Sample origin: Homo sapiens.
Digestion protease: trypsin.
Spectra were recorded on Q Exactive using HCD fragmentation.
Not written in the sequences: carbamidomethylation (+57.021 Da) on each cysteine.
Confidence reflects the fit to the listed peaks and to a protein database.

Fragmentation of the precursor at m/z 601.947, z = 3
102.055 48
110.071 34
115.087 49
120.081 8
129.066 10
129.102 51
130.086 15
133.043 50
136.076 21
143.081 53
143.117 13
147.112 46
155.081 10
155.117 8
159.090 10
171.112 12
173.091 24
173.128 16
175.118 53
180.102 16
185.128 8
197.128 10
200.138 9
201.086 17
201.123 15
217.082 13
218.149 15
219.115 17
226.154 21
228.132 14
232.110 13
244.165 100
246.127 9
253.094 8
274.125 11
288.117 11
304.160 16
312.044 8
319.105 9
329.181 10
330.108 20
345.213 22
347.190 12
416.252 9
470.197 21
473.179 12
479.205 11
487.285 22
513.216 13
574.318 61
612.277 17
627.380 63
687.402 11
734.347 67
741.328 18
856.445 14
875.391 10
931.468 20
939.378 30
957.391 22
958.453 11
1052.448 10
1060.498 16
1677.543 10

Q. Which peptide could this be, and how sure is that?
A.
1. IM[+15.9949]DHVEESLCSAATPK (prob. 0.99)

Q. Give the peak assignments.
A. {"immonium E": 102.055, "immonium H": 110.071, "y1-H2O": 129.102, "y1-NH3": 130.086, "immonium C(cam)": 133.043, "y1": 147.112, "b2-CH4SO": 197.128, "y2-H2O": 226.154, "y2": 244.165, "int(CSA)": 319.105, "y3": 345.213, "y4": 416.252, "b8-H2O 2+": 470.197, "b8 2+": 479.205, "y5": 487.285, "b4": 513.216, "y6": 574.318, "b5": 612.277, "y7": 734.347, "b6": 741.328, "b8-H2O": 939.378, "b8": 957.391}

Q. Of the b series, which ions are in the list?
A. b4, b5, b6 and b8.

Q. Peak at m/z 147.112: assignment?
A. The peak at m/z 147.112 is assigned to y1, which represents the last residue (K), charge 1+.

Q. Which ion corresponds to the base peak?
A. The peak at m/z 244.165 belongs to y2, i.e. the last 2 residues (PK), charge 1+.